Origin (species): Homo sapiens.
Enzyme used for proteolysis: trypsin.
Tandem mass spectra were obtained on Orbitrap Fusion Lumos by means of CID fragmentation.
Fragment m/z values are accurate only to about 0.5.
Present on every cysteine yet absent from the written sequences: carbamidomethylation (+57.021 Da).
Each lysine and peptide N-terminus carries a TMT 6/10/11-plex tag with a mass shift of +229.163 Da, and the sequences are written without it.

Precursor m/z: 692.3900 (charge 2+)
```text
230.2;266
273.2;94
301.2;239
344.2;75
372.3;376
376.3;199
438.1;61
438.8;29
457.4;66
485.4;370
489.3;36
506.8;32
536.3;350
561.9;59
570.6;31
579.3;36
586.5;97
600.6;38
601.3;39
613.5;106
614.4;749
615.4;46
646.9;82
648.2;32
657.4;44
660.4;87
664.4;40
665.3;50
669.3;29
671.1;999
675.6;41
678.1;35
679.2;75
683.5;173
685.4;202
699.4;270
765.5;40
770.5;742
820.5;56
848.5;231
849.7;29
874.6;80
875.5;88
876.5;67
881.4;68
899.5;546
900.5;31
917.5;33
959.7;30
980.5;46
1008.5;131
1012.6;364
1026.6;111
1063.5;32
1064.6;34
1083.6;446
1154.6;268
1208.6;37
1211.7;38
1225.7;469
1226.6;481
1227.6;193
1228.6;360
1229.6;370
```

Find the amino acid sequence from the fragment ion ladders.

For the precursor at m/z 692.3900 in charge state 2+, the neutral mass is 1382.765 Da.

The y series is read from the C-terminus and starts from water plus a proton (19.018):
y1 376.3: +357.3 = K(+229.16)
y2 536.3: +160.0 = C(+57.02)
y3 699.4: +163.1 = Y
y4 770.5: +71.1 = A
y5 899.5: +129.0 = E
y6 1012.6: +113.1 = L/I
y7 1083.6: +71.0 = A
Final y -> MH+: 300.2 = A with the terminal +229.16

Series: b; read from: N-terminus; start: a proton (1.007):
b1 301.2: +300.2 = A with the terminal +229.16
b2 372.3: +71.1 = A
b3 485.4: +113.1 = L/I
b4 614.4: +129.0 = E
b5 685.4: +71.0 = A
b6 848.5: +163.1 = Y
b7 1008.5: +160.0 = C(+57.02)
From the final b ion to the whole peptide (MH+ minus water): 357.3 = K(+229.16)

The matched peptide reads AALEAYCK and has a calculated mass of 1382.763 Da. The ladders do not distinguish L from I.

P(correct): 99%
Ion assignments: 273.2 -> a1 | 301.2 -> b1 | 344.2 -> a2 | 372.3 -> b2 | 376.3 -> y1 | 457.4 -> a3 | 485.4 -> b3 | 506.8 -> y6++ | 536.3 -> y2 | 586.5 -> a4 | 614.4 -> b4 | 615.4 -> b4 iso1 | 657.4 -> a5 | 683.5 -> precursor-H2O++ | 685.4 -> b5 | 699.4 -> y3 | 770.5 -> y4 | 820.5 -> a6 | 848.5 -> b6 | 881.4 -> y5-H2O | 899.5 -> y5 | 900.5 -> y5 iso1 | 980.5 -> a7 | 1008.5 -> b7 | 1012.6 -> y6 | 1083.6 -> y7